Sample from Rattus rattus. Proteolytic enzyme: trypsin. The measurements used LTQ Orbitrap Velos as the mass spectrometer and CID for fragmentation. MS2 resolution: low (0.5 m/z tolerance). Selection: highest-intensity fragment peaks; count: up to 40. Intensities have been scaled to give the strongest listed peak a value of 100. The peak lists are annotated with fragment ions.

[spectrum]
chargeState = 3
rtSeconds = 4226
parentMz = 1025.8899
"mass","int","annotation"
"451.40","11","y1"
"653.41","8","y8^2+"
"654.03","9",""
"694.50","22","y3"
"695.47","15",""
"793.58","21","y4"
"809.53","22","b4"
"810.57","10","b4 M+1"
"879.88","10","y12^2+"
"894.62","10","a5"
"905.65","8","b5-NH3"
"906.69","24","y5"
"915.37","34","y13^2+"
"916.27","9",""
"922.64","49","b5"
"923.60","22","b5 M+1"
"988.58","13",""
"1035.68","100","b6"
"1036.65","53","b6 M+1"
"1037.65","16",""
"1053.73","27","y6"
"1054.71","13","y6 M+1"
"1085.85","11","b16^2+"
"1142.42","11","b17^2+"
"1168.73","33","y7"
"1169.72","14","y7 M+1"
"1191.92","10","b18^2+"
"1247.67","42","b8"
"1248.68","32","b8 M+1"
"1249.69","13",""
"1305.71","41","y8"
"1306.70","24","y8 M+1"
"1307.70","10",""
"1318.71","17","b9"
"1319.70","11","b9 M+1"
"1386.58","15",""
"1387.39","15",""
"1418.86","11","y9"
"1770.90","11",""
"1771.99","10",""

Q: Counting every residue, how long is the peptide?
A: It has 21 residues.

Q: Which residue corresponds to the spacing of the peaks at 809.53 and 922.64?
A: Here the gap is 113.11, a match for leucine or isoleucine (L/I) with its residue mass of 113.08.

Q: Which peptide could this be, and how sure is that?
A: (itraq8)-NFENLIPDAPELIHDFLVNEK(itraq8)
Estimated confidence: 0.99

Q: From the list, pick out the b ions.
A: b4, b5, b6, b8, b9, b16, b17 and b18.